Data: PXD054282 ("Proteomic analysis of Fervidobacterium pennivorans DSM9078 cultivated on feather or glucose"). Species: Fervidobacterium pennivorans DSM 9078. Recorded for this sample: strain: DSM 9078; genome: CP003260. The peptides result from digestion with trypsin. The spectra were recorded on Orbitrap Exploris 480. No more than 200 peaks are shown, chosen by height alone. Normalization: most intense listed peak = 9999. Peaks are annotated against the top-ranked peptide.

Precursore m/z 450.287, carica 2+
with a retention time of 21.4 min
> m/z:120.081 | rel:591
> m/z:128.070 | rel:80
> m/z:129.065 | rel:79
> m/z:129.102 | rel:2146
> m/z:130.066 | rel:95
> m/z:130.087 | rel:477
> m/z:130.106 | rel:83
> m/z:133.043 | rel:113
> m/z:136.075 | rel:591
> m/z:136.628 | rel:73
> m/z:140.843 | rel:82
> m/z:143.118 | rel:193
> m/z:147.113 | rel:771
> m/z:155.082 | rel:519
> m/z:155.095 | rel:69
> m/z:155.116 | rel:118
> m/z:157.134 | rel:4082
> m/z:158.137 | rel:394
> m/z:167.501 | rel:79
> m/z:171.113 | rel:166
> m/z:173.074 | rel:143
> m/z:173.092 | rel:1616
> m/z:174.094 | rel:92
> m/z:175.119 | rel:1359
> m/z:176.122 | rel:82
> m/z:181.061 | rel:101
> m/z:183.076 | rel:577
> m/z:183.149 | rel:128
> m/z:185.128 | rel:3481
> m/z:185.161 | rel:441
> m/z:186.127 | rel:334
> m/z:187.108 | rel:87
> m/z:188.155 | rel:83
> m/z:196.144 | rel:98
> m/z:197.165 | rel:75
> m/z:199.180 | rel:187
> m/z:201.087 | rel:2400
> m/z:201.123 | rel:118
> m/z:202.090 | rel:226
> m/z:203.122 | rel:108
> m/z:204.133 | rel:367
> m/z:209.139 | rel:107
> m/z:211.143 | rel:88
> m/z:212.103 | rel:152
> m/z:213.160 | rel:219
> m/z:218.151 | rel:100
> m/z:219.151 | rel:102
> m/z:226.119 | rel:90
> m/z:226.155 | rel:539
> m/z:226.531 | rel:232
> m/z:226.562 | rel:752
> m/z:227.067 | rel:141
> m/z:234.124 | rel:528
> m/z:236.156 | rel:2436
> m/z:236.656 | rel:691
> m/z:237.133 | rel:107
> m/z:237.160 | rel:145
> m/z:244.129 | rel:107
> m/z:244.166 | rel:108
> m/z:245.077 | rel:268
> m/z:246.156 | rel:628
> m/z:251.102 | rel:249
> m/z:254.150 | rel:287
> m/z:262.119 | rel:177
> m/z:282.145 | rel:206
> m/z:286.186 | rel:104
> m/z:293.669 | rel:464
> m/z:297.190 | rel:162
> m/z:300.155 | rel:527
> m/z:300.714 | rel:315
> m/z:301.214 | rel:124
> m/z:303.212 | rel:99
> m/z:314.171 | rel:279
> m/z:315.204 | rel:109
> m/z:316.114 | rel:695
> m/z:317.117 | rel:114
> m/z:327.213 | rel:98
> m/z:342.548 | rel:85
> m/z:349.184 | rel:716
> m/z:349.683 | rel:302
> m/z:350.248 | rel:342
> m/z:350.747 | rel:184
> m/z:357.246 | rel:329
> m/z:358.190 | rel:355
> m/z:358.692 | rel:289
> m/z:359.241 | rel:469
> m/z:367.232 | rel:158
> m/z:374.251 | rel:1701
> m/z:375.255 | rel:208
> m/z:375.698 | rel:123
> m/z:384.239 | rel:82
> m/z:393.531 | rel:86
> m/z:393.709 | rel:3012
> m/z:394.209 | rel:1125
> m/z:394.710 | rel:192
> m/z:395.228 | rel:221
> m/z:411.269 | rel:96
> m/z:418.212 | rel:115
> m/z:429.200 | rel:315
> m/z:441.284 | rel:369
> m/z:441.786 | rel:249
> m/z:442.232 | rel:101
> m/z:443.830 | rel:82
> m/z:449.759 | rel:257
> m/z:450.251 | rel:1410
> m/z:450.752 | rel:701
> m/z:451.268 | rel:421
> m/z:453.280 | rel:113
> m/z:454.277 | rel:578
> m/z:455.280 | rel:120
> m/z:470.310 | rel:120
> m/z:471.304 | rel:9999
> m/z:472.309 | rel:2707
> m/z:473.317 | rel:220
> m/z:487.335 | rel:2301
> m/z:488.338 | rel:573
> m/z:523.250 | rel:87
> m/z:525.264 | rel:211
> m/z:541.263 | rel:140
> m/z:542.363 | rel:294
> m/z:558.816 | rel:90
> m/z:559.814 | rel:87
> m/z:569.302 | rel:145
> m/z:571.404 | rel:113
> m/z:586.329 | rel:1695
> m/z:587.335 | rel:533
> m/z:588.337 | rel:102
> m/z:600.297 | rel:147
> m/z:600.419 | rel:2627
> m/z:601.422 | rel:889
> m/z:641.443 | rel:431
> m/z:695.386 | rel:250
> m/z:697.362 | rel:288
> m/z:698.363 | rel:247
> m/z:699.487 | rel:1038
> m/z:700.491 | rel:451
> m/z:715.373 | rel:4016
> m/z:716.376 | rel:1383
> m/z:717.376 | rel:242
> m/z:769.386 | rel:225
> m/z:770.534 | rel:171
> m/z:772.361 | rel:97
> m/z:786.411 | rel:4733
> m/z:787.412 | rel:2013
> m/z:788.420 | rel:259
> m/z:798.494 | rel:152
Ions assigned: 147.11 is y1, 303.21 is y2, 374.25 is y3, 487.34 is y4, 600.42 is y5, 300.71 is y5++, 699.49 is y6, 350.25 is y6++, 201.09 is b2, 300.16 is b3, 129.10 is y1-H2O, 130.09 is y1-NH3, 286.19 is y2-NH3, 470.31 is y4-NH3, 183.08 is b2-H2O, 282.15 is b3-H2O, 395.23 is b4-H2O, 173.09 is a2, 441.28 is precursor-H2O++, 130.11 is y1-H2O isotope, 174.09 is a2 isotope, 202.09 is b2 isotope, 301.21 is y5++ isotope, 350.75 is y6++ isotope, 375.26 is y3 isotope, 441.79 is precursor-H2O++ isotope, 488.34 is y4 isotope, 601.42 is y5 isotope, 700.49 is y6 isotope
Proposed peptide: EAVLIARK
Confidence in the match: 0.99
Modified residues: none
Monoisotopic mass: 898.5600 Da
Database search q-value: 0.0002